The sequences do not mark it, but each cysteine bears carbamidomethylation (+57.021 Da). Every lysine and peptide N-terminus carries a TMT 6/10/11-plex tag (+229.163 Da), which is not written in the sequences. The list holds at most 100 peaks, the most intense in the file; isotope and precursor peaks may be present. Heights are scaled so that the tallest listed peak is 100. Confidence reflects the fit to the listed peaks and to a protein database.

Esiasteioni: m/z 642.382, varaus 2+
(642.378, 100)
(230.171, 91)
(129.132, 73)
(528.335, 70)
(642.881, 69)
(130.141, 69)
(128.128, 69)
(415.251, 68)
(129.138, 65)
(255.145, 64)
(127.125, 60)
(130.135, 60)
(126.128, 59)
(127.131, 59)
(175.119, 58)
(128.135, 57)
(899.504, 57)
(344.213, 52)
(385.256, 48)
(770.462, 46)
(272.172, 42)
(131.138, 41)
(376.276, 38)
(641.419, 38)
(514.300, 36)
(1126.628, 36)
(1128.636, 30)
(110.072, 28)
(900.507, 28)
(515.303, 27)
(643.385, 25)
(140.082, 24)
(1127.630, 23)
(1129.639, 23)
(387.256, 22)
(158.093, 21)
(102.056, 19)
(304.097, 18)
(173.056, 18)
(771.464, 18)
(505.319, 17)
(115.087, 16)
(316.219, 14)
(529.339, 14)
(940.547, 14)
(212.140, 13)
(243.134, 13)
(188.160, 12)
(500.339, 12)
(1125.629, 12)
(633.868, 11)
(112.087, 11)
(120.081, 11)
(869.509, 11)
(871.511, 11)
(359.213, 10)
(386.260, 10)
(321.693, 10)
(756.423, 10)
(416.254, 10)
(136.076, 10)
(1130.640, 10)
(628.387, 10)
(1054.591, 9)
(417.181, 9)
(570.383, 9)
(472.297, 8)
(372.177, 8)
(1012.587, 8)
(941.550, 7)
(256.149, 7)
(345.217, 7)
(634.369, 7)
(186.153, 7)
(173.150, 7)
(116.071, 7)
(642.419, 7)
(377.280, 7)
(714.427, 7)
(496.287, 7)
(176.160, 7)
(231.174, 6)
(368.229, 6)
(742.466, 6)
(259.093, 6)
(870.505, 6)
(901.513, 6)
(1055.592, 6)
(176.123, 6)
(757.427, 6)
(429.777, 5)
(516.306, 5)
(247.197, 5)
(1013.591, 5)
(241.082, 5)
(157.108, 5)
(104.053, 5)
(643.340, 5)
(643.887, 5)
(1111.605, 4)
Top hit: NAILEELPR
Confidence: 0.99
Modifications: only the fixed ones
Monoisotopic mass: 1282.7448 Da
Protein's organism: Mus musculus
Observed mass: 1282.749 Da
Stretches of unproven order: L4-E5
Fragment ions: 642.378 precursor++, 230.171 whole tag, 129.132 tag reporter, 528.335 b3, 642.881 precursor++ isotope, 130.141 tag reporter, 128.128 tag reporter, 415.251 b2, 129.138 tag reporter, 255.145 y2-NH3, 127.125 tag reporter, 130.135 tag reporter, 126.128 tag reporter, 127.131 tag reporter, 175.119 y1, 128.135 tag reporter, 899.504 b6, 344.213 b1, 385.256 y3, 770.462 b5, 272.172 y2, 131.138 tag reporter, 514.300 y4, 900.507 b6 isotope, 643.385 precursor++ 2nd isotope, 387.256 a2, 158.093 y1-NH3, 102.056 imm. E, 771.464 b5 isotope, 316.219 a1, 529.339 b3 isotope, 940.547 y8, 243.134 LE internal, 500.339 a3, 633.868 precursor-NH3++, 112.087 imm. R-NH3, 869.509 y7, 871.511 a6, 386.260 y3 isotope, 756.423 y6, 416.254 b2 isotope, 372.177 LEE internal, 1012.587 b7, 941.550 y8 isotope, 256.149 y2-NH3 isotope, 345.217 b1 isotope, 634.369 precursor-NH3++ isotope, 496.287 y4-H2O, 231.174 whole tag isotope, 368.229 y3-NH3, 742.466 a5, 259.093 EE internal, 870.505 y7 isotope, 901.513 b6 2nd isotope, 176.123 y1 isotope, 757.427 y6 isotope, 1013.591 b7 isotope, 241.082 EE-H2O internal, 157.108 y1-H2O, 643.887 precursor++ 3rd isotope

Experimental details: This sample is of Mus musculus origin. Sample details: strain: C57BL/6 background; material: tibialis anterior muscle; health: mixed: healthy and Duchenne muscular dystrophy models; time: 16 weeks of age; multiplexed genotypes: wild type, mdx, mdx52 (3 mice each); fraction: IEF fraction 49. Enzyme: trypsin. The instrument was Q Exactive, and the fragmentation method was HCD.